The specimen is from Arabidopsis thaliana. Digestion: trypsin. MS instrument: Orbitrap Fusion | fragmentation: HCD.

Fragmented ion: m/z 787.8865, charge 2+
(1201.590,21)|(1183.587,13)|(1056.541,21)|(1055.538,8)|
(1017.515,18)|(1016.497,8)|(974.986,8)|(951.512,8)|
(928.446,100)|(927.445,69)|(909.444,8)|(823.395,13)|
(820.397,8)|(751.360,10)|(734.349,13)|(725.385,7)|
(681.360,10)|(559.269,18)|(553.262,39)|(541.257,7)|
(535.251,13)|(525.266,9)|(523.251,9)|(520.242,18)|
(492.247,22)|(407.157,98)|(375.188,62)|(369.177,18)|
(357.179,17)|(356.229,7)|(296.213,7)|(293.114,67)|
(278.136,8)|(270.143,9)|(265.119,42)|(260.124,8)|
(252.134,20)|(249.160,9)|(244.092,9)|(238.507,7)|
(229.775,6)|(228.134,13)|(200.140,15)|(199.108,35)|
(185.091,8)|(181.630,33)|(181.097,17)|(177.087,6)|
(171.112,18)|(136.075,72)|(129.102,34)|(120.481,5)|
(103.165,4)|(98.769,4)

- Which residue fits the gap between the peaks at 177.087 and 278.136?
  The gap is 101.049, which matches threonine (T), residue mass 101.048.

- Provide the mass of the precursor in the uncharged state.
  1573.758 Da; that is (m/z − 1.00728) times 2.

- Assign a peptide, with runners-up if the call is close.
  * YENLKPPSSPSPTAS, 0.99

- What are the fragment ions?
  m/z 407.157: b3
m/z 136.075: immonium Y
m/z 927.445: y10
m/z 293.114: b2
m/z 375.188: y4
m/z 265.119: a2
m/z 553.262: int PPSSPS
m/z 199.108: int PT
m/z 492.247: a4
m/z 252.134: int PTA-H2O
m/z 171.112: int PT-CO
m/z 559.269: y6
m/z 369.177: int PPSS
m/z 520.242: b4
m/z 357.179: y4-H2O
m/z 181.097: int PT-H2O
m/z 200.140: int NL-CO
m/z 228.134: int NL
m/z 270.143: int PTA
m/z 244.092: int EN
m/z 1016.497: b9
m/z 1055.538: y11
m/z 185.091: int PS
m/z 260.124: y3-H2O
m/z 278.136: y3
m/z 356.229: int NLK
m/z 541.257: y6-H2O
m/z 177.087: y2

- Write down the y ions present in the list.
  y2, y3, y4, y6, y10 and y11.

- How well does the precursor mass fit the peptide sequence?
  The theoretical value, m/z 787.8885, yields a relative error of -2.5 ppm.